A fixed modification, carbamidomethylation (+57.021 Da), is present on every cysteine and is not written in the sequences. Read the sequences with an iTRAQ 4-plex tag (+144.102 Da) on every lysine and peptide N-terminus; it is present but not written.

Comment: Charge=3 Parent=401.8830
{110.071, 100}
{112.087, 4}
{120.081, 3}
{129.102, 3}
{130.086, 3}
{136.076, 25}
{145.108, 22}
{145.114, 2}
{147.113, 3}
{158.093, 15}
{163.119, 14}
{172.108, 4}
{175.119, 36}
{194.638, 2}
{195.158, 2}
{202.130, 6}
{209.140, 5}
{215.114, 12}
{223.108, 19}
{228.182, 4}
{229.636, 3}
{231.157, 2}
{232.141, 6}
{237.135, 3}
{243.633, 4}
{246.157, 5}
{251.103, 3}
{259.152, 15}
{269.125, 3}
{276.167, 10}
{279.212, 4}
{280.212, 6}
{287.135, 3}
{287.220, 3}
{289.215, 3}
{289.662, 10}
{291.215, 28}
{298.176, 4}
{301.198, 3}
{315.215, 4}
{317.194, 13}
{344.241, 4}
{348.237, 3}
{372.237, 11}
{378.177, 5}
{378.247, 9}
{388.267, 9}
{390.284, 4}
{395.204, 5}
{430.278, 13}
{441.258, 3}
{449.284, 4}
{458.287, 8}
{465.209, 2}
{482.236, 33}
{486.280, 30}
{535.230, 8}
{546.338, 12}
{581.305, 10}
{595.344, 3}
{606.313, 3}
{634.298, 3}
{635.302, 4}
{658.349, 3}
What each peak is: {"H immonium": 110.071, "y1": 175.119, "y4": 482.236, "b3": 486.280, "Y immonium": 136.076, "whole tag": 145.108, "int SY-CO": 223.108, "b1": 259.152, "y1-NH3": 158.093, "y2-NH3": 215.114, "b2": 372.237, "y5": 581.305, "a3": 458.287, "y2": 232.141, "y3": 395.204, "y3-NH3": 378.177, "int HV-CO": 209.140, "a2": 344.241, "R-NH3 immonium": 112.087, "int SY": 251.103, "b4-NH3": 606.313, "int HV": 237.135, "a1": 231.157, "y4-NH3": 465.209}
Proposed sequence: NLNHVSYGR - confident
Modified residues: only the fixed ones
Chemical formula: C49[13C]3H82N17[15N]O15
Theoretical neutral mass: 1202.6278 Da
Intensity explained: 63%
Backbone bonds with an ion: 8 of 8
Protein: Glutamate dehydrogenase 1, mitochondrial (Glud1, P26443)
Position in protein: 445-453
Organism: Mus musculus
Observed mass: 1202.627 Da
Residues whose order the peaks leave open: none

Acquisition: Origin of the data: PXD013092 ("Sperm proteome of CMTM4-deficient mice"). The sample under study is from Mus musculus. Proteolytic enzyme: trypsin. These spectra were measured on Q Exactive.